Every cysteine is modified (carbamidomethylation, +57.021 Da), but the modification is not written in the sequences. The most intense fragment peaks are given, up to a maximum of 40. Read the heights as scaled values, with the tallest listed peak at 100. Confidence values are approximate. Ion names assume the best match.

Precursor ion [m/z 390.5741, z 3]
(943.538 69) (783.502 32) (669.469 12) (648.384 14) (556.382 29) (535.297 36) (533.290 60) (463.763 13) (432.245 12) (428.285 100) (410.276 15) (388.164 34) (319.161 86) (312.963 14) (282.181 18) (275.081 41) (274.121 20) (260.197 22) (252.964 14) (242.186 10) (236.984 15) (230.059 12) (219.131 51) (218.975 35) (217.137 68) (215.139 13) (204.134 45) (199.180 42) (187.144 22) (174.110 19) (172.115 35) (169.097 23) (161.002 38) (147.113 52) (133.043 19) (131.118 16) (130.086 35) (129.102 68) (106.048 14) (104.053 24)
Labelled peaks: 147.113 -> y1 +K, 260.197 -> y2 +L, 428.285 -> y4 +PA, 556.382 -> y5 +K, 669.469 -> y6 +L, 783.502 -> y7 +N, 943.538 -> y8 +C, 129.102 -> y1-H2O, 130.086 -> y1-NH3, 242.186 -> y2-H2O, 410.276 -> y4-H2O, 463.763 -> y8-NH3++, 199.180 -> a2, 282.181 -> PAL internal, 388.164 -> ICN internal, 133.043 -> immonium C(cam)
Top hit: IICNLKPALK, probability 0.99
Mods: only the fixed ones; Chemical formula: C53H96N14O13S; Calculated mass: 1168.7002 Da; Intensity explained: 44%; Bonds covered: 7 of 9; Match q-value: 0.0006; Measured neutral mass: 1168.700 Da

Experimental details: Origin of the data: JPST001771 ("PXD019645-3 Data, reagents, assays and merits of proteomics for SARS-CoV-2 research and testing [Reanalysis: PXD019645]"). Sample details: material: cells. Enzyme: trypsin. The spectra were recorded on Orbitrap Fusion Lumos.